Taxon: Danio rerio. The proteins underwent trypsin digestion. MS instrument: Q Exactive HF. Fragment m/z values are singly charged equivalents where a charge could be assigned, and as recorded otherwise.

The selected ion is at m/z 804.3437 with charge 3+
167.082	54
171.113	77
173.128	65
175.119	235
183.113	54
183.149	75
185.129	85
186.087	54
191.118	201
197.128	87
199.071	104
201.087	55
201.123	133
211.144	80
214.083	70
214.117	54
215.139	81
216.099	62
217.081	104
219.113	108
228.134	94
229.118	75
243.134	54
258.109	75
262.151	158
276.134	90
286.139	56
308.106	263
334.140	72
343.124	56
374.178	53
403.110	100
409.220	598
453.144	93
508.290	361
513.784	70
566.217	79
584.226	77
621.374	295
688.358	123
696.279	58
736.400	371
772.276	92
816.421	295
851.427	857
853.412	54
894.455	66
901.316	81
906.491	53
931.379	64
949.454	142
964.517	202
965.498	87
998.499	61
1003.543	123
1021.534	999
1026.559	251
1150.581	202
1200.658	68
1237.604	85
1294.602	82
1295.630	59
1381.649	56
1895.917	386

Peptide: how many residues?
Length: 21 residues.

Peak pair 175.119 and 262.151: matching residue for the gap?
The gap equals 87.032 and corresponds to serine (S), which has a residue mass of 87.032.

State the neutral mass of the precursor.
Subtract 1.00728 from the m/z and multiply the result by 3: 2410.009 Da.

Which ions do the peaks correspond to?
171.113 = internal-GL; 175.119 = y1; 199.071 = internal-ES-18; 201.123 = internal-LD-28; 217.081 = internal-ES; 229.118 = internal-LD; 262.151 = y2; 286.139 = internal-GLD; 308.106 = b2; 334.140 = internal-FEG; 409.220 = y3; 508.290 = y4; 566.217 = b4-18; 584.226 = b4; 621.374 = y5; 736.400 = y6; 772.276 = b6; 851.427 = y7; 901.316 = b7; 964.517 = y8; 1021.534 = y9; 1150.581 = y10; 1237.604 = y11; 1381.649 = y13

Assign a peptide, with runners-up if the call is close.
FC[+57.0215]FEGMEESGSEGLDDLVFSR (prob. 99%)

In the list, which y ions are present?
y1, y2, y3, y4, y5, y6, y7, y8, y9, y10, y11 and y13.